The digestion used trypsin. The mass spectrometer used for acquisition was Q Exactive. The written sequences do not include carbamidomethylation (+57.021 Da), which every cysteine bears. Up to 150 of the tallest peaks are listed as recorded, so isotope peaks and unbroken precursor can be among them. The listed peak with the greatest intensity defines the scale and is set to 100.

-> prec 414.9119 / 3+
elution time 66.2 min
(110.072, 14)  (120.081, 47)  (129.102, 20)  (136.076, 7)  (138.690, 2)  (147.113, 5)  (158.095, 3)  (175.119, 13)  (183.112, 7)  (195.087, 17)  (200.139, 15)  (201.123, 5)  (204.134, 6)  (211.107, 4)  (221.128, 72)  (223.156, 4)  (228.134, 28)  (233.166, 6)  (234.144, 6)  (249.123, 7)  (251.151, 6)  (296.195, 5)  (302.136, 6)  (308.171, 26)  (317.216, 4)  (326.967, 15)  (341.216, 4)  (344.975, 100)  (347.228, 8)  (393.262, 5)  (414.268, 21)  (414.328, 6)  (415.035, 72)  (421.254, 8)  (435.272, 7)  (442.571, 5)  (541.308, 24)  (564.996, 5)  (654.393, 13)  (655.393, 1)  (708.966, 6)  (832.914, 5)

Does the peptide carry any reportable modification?
No, there is none to report.

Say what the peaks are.
- 147.113: y1
- 234.144: y2
- 347.228: y3
- 541.308: y5
- 654.393: y6
- 249.123: b2
- 129.102: y1-H2O
- 221.128: a2
- 308.171: internal LGH
- 341.216: internal LNL
- 421.254: internal LLGH
- 110.072: H immonium
- 120.081: F immonium
- 655.393: y6 isotope

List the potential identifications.
- TFLNLLGHISK, 0.99

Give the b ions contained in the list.
b2.

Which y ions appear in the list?
y1, y2, y3, y5 and y6.

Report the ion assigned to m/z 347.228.
At m/z 347.228: y3, corresponding to the last 3 residues (ISK), charge 1+.